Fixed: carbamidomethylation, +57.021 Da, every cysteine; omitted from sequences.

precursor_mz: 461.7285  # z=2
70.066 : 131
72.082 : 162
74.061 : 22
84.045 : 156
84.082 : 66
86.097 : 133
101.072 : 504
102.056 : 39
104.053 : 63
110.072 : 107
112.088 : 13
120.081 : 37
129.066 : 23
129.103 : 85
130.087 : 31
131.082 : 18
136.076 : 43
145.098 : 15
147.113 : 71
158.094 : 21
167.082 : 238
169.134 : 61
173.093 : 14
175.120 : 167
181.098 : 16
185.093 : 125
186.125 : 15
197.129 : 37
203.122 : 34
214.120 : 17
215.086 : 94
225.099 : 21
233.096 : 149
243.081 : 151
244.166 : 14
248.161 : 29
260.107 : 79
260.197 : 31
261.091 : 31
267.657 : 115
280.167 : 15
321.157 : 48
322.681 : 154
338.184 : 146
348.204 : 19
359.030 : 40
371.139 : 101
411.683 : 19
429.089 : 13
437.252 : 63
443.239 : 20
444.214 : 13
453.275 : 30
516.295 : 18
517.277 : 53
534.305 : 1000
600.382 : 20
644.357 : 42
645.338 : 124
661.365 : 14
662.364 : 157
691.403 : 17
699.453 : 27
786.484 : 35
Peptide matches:
  EMQPVYR 99%
Modifications: none
Chemical formula: C40H63N11O12S
Explained intensity: 68%
Organism: Homo sapiens
Neutral mass: 921.442 Da
Order taken from the database: E1-M2
Identified fragments: imm(P) at 70.066, imm(V) at 72.082, imm(E-H2O) at 84.045, imm(Q) at 101.072, a_1+ at 102.056, imm(M) at 104.053, imm(R-NH3) at 112.088, imm(Y) at 136.076, y_1-NH3+ at 158.094, internal PV-CO at 169.134, y_1+ at 175.120, internal PV at 197.129, a_2+ at 233.096, b_2-H2O+ at 243.081, internal MQ at 260.107, b_2+ at 261.091, y_4++ at 267.657, y_2-NH3+ at 321.157, y_2+ at 338.184, b_3-H2O+ at 371.139, y_3+ at 437.252, y_4-H2O+ at 516.295, y_4-NH3+ at 517.277, y_4+ at 534.305, y_5-NH3+ at 645.338, y_5+ at 662.364

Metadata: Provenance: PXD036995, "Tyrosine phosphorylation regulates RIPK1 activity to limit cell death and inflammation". The biological material was derived from Homo sapiens. Sample details: strain: HEK293T; material: cells; genotype: overexpression of Flag-tagged human RIPK1; treatment: anti-Flag pull-down of Flag-RIPK1; extract: anti-Flag immunoprecipitate, in-gel tryptic digest. The sample was digested using trypsin. Instrument: Orbitrap Fusion (fragmentation by HCD).